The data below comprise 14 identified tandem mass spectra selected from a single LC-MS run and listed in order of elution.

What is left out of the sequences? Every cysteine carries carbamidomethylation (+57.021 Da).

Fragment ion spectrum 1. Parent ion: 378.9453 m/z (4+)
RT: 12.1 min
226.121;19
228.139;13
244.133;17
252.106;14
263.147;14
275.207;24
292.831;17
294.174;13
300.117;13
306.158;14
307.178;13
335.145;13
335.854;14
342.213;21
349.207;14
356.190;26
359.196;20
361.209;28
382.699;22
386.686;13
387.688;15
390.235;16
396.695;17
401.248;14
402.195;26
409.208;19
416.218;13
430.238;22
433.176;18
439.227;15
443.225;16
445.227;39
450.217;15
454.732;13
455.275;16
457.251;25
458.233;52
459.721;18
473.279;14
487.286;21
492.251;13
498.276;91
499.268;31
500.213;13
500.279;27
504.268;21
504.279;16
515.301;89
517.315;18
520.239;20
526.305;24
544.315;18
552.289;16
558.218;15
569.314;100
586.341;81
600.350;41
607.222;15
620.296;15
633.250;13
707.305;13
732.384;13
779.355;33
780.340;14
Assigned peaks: b4 (445.227), y2 (275.207), y4 (487.286), b7^2 (396.695), y3 (390.235), b7-H2O^2 (387.688)
Best match: AHVHM[Oxidation]VTFSPDKK
Estimated confidence: 90%

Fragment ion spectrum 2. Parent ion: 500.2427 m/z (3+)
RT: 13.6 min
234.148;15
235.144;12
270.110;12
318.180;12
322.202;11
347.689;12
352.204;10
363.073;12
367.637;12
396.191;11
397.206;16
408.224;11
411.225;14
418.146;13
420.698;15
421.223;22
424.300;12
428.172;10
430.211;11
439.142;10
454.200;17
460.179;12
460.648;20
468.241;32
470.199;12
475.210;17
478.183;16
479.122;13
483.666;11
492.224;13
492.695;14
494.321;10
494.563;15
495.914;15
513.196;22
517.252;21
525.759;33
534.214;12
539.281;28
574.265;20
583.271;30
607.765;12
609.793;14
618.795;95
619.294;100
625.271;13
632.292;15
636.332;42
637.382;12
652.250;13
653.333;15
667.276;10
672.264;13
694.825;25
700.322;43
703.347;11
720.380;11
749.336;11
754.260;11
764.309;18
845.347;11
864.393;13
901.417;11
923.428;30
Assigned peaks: y6-NH3 (619.294), y12^2 (618.795), y13^2 (700.322), y6 (636.332), y10^2 (525.759), y4 (468.241), y11^2 (583.271), y5 (539.281), y10-NH3^2 (517.252), y11-H2O^2 (574.265), y3 (397.206), y2 (234.148), p-NH3^3 (494.563), y12-H2O^2 (609.793), a2 (235.144), b7 (749.336)
Best match: VYADKDGNPAAYSK
Estimated confidence: 99%

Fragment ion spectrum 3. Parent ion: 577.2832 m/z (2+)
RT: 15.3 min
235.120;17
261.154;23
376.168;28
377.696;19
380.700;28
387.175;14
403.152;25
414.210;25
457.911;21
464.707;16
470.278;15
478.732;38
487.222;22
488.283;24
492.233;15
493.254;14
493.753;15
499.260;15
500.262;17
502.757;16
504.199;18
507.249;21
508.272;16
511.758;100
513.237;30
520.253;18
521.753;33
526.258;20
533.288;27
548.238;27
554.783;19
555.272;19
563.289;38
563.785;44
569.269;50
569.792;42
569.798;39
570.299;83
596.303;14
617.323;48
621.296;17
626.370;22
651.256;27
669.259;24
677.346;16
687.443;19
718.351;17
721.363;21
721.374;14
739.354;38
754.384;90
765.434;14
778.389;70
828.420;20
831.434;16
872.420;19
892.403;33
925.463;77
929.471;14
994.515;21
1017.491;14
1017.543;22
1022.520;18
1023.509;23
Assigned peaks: y9^2 (511.758), y8 (925.463), y7 (778.389), b3 (376.168), y7-H2O^2 (380.700), y9 (1022.520), y6 (677.346), y9-H2O^2 (502.757)
Best match: MPFTSDEAKK
Estimated confidence: 90%

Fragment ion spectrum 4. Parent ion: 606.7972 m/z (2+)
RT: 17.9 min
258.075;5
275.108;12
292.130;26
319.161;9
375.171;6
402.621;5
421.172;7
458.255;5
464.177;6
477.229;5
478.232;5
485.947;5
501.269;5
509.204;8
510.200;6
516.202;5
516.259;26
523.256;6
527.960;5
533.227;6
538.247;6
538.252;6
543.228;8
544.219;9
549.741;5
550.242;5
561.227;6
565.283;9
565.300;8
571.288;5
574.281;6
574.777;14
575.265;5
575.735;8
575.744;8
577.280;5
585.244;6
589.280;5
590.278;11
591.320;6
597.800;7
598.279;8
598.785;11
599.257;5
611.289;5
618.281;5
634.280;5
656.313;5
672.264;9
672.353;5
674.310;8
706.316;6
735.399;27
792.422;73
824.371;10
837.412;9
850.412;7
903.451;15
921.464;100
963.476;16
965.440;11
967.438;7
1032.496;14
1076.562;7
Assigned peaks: y8 (921.464), y7 (792.422), y6 (735.399), b2 (292.130), y9-H2O^2 (516.259), y8-H2O (903.451), y9-NH3 (1032.496), b2-NH3 (275.108), b8 (965.440), p-NH3^2 M+1 (598.785), b6-NH3 (672.264), p-NH3^2 (598.279), p-H2O^2 (597.800), b3 (421.172)
Best match: YQEGPNYITK
Estimated confidence: 90%

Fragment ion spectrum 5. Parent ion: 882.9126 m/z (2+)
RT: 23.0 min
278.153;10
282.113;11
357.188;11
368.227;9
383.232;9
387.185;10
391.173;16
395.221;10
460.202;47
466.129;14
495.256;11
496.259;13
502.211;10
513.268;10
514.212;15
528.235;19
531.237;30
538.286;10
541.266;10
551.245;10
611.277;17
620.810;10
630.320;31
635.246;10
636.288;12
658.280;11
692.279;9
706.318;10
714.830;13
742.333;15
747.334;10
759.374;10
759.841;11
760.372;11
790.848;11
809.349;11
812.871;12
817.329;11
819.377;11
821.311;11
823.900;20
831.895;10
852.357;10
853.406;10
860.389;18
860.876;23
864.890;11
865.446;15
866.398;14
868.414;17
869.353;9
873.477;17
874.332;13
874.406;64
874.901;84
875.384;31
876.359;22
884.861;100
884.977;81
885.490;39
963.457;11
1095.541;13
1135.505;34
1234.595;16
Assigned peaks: p-NH3^2 M+1 (874.901), p-NH3^2 (874.406), b4 (460.202), y9 (1135.505), b6 (630.320), b5 (531.237), y7 (860.389), y10 (1234.595), b5-NH3 (514.212), y13-NH3^2 (759.841)
Best match: KTDDAVQFNSTYGYR
Estimated confidence: 90%

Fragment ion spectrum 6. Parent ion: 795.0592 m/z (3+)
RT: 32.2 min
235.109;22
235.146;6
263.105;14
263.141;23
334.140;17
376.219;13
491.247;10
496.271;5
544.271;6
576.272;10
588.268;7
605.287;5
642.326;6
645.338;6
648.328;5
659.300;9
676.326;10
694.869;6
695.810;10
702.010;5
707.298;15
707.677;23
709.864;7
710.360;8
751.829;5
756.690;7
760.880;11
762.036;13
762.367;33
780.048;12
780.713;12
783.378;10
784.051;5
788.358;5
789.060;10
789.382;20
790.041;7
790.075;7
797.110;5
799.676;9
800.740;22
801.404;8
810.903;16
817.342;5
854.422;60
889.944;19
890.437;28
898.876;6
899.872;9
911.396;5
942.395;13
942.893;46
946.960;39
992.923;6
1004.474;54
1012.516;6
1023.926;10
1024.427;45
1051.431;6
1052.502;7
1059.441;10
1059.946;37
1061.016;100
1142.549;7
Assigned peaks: y19^2 (1061.016), y15^2 (854.422), y18^2 (1004.474), y17^2 (946.960), y20^3 M+1 (762.367), y19^3 (707.677), b2 (263.141), p-NH3^3 (789.382), y16^2 (889.944), y14^2 (810.903), y20^3 (762.036), b3 (376.219), p-H2O^3 (789.060), b4 (491.247), b6 (676.326), b6-NH3 (659.300), y12^2 M+1 (710.360), y19-NH3^2 (1052.502), b5-NH3 (588.268), y20^2 (1142.549), y12^2 (709.864), a2 (235.146), b5 (605.287)
Best match: VYLDNASTTAMRPEVVQEMTK
Estimated confidence: 90%

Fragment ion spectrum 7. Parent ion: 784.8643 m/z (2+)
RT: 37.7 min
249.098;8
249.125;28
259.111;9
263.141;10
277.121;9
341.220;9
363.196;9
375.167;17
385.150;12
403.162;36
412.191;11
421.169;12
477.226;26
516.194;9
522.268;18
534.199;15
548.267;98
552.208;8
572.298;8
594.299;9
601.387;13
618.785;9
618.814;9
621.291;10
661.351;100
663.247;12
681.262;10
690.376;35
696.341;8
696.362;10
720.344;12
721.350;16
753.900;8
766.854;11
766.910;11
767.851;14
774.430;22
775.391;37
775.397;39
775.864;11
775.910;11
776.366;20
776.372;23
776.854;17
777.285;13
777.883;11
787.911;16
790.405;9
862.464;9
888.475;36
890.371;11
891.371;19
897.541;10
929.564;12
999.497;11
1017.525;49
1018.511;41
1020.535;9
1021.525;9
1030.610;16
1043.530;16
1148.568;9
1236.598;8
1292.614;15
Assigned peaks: y6 (661.351), y5 (548.267), y9 (1017.525), b4-H2O (403.162), y8 (888.475), a2 (249.125), y4 (477.226), y7 (774.430), p-NH3^2 (776.366), b8-NH3 (891.371), b5-H2O (534.199), y12 (1292.614), b7-H2O (777.285), b4 (421.169), b6-H2O (663.247), y13^2 (720.344), p-H2O^2 (775.864), y9-H2O (999.497), b8-H2O (890.371), b6 (681.262), b2 (277.121), int(NLL) (341.220), y10 (1148.568), b2-H2O (259.111), b5 (552.208)
Best match: EFGSMENLLANTDK
Estimated confidence: 99%

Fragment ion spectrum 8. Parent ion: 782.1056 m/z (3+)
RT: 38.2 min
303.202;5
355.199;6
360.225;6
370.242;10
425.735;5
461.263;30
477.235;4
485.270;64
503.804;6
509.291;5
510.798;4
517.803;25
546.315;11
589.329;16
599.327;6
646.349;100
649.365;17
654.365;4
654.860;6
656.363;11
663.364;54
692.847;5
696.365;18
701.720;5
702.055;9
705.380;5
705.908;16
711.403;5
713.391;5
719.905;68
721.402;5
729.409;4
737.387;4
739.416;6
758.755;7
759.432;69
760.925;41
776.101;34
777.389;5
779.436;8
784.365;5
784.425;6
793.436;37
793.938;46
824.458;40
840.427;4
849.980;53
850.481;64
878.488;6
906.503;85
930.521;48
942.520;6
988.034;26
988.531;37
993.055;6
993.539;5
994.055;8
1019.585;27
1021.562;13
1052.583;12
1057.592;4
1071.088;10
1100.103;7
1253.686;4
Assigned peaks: y7 (646.349), y9 (906.503), y8 (759.432), b14^2 (719.905), b16^2 M+1 (850.481), b5 (485.270), b13^2 (663.364), b16^2 (849.980), y18^2 (930.521), b15^2 M+1 (793.938), y15^2 (760.925), b8 (824.458), b15^2 (793.436), y19^2 M+1 (988.531), p-H2O^3 (776.101), y10 (1019.585), y19^2 (988.034), b10^2 (517.803), b7 (696.365), y6 (589.329), b20^2 (1021.562), b11^2 (546.315), b21^2 (1071.088), b4 (370.242), y20^3 M+1 (702.055), y21-NH3^2 (1100.103), b17^2 (878.488), int(PIGS) (355.199), y4 (360.225), b15-H2O^2 (784.425), b18^2 (942.520), y21^3 (739.416), b19^2 (993.055), b10-NH3^2 (509.291), y20^3 (701.720), y3 (303.202), y12 (1253.686), b13-H2O^2 (654.365)
Best match: AGLKDPNKPIGSFIFLGQTGVGK
Estimated confidence: 99%

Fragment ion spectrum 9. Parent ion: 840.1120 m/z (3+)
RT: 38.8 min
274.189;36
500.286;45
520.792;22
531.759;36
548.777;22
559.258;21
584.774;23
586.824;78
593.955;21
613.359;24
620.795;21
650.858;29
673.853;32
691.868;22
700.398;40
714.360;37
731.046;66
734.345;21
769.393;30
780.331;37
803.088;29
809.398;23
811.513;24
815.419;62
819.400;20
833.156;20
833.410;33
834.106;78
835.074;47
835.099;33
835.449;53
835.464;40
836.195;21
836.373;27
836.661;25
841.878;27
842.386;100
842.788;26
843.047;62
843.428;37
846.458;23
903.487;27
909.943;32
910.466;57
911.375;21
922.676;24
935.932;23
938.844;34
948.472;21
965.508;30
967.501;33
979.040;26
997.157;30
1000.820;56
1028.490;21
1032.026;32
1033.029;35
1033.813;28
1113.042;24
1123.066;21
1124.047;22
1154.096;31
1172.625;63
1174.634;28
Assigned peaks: p-H2O^3 (834.106), y10^2 (586.824), y19^3 (731.046), y10 (1172.625), y7 (815.419), y4 (500.286), y6 (700.398), b6 (714.360), b9^2 (531.759), y2 (274.189), y17^2 (967.501), y18^2 (1032.026), b12^2 (673.853), y20^3 (769.393), y11^2 (650.858), y5 (613.359), b20^2 (1123.066)
Best match: LVDKEENSFVGKPLFDSLPEVR
Estimated confidence: 99%

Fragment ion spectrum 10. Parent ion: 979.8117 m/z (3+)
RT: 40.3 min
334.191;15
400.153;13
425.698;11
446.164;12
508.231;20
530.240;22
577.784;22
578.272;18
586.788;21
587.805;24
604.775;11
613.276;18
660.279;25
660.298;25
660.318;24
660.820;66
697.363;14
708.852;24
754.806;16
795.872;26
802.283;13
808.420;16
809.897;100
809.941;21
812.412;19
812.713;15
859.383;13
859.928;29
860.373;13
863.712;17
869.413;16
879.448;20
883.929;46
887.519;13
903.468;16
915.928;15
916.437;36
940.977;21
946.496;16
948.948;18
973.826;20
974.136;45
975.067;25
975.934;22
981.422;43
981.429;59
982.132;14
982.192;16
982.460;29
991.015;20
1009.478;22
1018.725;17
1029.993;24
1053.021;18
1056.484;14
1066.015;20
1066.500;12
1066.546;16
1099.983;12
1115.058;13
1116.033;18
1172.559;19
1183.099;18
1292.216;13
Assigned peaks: y15^2 (809.897), p-NH3^3 (974.136), b11^2 (660.318), b12^2 (708.852), b18^2 (1029.993), b10-H2O^2 (577.784), b9^2 (530.240), b10^2 (586.788), p-H2O^3 (973.826), y8 (879.448), b10 (1172.559), b10-NH3^2 (578.272), y7 (808.420), b16^2 (915.928), b20^2 (1115.058), b7 (859.383)
Best match: DKNHYSNVTLFPGDEIEVAVYNEGVK
Estimated confidence: 90%

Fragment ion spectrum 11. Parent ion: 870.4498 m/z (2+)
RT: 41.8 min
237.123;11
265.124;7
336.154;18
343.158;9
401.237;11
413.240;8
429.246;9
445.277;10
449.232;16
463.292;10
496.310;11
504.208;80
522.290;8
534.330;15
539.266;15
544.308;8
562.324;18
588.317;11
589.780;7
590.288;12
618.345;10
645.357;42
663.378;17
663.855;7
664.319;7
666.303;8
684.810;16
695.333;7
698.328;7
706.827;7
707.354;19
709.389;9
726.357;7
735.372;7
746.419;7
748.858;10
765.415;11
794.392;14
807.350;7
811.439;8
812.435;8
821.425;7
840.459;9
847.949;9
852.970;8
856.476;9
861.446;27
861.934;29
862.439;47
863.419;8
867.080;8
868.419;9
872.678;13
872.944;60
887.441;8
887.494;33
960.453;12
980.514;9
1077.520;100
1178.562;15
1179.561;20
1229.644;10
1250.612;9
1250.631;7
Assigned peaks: y9 (1077.520), p-NH3^2 M+1 (862.439), b6-H2O (645.357), p-NH3^2 (861.934), p-H2O^2 (861.446), y10 M+1 (1179.561), y6 (707.354), b5 (562.324), int(TYA) (336.154), b6 (663.378), y10 (1178.562), y9^2 (539.266), a5 (534.330), y7 (794.392), y13-NH3^2 (748.858), b5-H2O (544.308), y12-NH3^2 (698.328), y12^2 (706.827), y10^2 (589.780)
Best match: LLTYATPWSPNAFMK
Estimated confidence: 90%

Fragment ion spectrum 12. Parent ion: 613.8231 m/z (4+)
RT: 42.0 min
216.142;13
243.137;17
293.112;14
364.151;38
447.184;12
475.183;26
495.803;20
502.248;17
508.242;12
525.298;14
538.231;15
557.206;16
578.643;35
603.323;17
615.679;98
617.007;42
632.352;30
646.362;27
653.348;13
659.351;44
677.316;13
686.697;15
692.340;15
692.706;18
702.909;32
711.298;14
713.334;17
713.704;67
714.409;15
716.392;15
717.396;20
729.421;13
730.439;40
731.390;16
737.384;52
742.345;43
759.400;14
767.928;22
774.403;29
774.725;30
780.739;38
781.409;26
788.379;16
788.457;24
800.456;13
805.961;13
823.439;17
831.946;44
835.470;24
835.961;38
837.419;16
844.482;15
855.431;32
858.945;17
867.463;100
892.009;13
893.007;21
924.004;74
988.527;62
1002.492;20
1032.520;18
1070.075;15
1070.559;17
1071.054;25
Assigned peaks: y14^2 (867.463), y15^2 (924.004), y17^3 (713.704), y16^2 (988.527), y18^3 (737.384), y16^3 (659.351), y13^2 (831.946), int(EAY) (364.151), y14^3 (578.643), y11^2 (702.909), y10^2 (646.362), y14-CH4SO^2 (835.470), y13-NH3^2 (823.439), b2 (243.137), y14-NH3^2 (858.945), y17^2 (1070.075), b13^2 (759.400), y15-CH4SO^2 (892.009)
Best match: IEAYELAEELKDIM[Oxidation]RPLFQK
Estimated confidence: 90%

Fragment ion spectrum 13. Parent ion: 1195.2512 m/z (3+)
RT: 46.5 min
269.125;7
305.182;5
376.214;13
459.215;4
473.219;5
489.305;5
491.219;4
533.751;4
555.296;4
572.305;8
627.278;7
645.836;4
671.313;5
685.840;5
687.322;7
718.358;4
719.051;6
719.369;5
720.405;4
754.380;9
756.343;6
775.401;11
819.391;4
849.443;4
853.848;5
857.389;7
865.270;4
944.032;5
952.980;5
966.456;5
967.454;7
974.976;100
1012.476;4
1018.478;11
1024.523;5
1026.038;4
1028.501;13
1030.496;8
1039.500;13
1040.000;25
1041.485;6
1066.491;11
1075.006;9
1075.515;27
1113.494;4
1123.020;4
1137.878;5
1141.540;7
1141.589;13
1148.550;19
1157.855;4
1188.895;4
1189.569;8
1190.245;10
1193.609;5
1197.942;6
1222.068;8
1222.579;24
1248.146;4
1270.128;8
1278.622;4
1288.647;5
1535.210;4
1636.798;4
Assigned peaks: y18^2 (974.976), y19^2 M+1 (1040.000), y22^2 M+1 (1222.579), y21^2 (1148.550), y4 (376.214), b10 (1028.501), y19^2 (1039.500), b11 (1141.589), y20-NH3^2 (1066.491), y14^2 (775.401), y20^2 (1075.006), y22^2 (1222.068), y19-H2O^2 (1030.496), b6 (572.305), y23-NH3^2 (1270.128), p-NH3^3 (1189.569), int(PGN) (269.125), b7 (687.322), y3 (305.182), y11 (1193.609), b12 (1288.647), y5 (489.305), int(NMNI) (473.219), y18-NH3^2 (966.456), y23^2 (1278.622), b5 (459.215)
Best match: GVTNSLDNNILFFAEPGNMNIETNLDNFIASAK
Estimated confidence: 90%

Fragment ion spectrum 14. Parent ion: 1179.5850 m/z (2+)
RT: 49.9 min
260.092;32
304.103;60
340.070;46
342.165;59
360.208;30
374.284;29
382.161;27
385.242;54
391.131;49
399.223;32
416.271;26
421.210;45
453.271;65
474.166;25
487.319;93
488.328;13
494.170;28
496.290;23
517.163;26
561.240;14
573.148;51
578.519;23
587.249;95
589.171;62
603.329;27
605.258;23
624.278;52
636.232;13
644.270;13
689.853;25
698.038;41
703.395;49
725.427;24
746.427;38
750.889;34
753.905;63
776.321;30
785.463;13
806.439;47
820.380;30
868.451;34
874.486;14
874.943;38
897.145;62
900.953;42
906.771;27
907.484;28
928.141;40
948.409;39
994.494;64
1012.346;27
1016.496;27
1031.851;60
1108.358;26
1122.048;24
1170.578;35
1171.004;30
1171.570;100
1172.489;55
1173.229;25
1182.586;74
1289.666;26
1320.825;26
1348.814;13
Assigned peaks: b6-H2O (587.249), y4 (487.319), b4 (391.131), b10 (948.409), p-H2O^2 (1170.578), y16-H2O^2 (868.451), b3 (260.092), b8 (776.321), b5-H2O (474.166), b6 (605.258), b7-H2O (644.270)
Best match: SDGMTIGNTANTDFVYAINIIK
Estimated confidence: 90%

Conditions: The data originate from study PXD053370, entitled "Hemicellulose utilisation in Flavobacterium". Source species: Flavobacterium sp. F52. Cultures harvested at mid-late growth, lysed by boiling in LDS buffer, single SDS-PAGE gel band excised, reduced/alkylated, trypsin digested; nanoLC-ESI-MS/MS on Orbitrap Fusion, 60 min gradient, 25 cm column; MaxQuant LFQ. Conditions of this sample: strain: DSM2064 (UW101); material: whole cells; medium: minimal A medium with xyloglucan. The digesting enzyme was trypsin. Measured on Orbitrap Fusion.